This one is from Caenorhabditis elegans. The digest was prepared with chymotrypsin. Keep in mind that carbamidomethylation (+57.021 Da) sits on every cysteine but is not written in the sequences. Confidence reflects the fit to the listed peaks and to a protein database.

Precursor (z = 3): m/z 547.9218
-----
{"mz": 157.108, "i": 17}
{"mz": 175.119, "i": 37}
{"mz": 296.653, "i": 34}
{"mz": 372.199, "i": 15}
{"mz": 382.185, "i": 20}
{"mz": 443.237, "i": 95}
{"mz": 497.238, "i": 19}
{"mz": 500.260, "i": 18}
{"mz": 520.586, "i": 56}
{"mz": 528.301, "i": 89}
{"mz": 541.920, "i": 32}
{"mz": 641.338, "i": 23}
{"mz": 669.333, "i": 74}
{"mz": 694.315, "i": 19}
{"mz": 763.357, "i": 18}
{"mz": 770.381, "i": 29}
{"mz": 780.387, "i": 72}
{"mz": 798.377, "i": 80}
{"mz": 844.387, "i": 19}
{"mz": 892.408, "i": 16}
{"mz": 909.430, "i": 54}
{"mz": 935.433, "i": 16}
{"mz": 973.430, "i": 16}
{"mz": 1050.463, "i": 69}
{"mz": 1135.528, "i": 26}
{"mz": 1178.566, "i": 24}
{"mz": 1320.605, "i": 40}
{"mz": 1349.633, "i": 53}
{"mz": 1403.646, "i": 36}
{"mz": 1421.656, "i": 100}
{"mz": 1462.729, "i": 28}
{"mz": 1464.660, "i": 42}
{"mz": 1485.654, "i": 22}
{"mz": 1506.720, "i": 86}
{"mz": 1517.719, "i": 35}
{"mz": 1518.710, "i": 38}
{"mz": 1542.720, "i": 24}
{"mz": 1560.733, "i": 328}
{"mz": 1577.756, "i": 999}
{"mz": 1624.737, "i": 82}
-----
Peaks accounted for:
175.119 → y(1)
296.653 → y(4) 2+
844.387 → y(6)
973.430 → y(7)
1485.654 → y(12)
443.237 → b(4)
669.333 → b(6)
798.377 → b(7)
935.433 → b(8)
1050.463 → b(9)
157.108 → y(1)-H2O
372.199 → y(3)-CH4SO
528.301 → y(4)-CH4SO
780.387 → y(6)-CH4SO
909.430 → y(7)-CH4SO
1135.528 → y(9)-CH4SO
1320.605 → y(11)-CH4SO
1421.656 → y(12)-CH4SO
1403.646 → b(12)-CH4SO
641.338 → a(6)
770.381 → a(7)
541.920 → p-H2O 3+
Peptide call: RTANPEEHDRM[Oxidation]NR
Confidence: firm, 99%
Alternative assignments: -
Chemical formula: C63H104N26O24S; Theoretical neutral mass: 1640.7437 Da; Precursor mass error: -0.1 ppm; Bond coverage: 7 of 12; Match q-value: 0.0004; Taxon: Caenorhabditis elegans; Specificity: one end was not made by the enzyme; Residues whose order the peaks leave open: T2-N4, P5-E6, R10-N12